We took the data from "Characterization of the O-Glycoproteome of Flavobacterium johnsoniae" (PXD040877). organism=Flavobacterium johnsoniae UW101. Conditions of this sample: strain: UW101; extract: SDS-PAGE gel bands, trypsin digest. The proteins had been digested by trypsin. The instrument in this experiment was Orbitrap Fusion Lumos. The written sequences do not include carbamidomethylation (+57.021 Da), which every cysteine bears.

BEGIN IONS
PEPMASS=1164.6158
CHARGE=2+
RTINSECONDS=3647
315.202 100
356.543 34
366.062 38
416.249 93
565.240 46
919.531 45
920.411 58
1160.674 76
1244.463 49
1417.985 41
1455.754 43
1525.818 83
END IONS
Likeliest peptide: TLSGPSFIAYMGLAYNILTPAK - tentative
Precursor neutral mass: 2327.217 Da
Peak annotations: 315.202 y3 | 416.249 y4 | 919.531 y8 | 1160.674 y11 | 1525.818 y14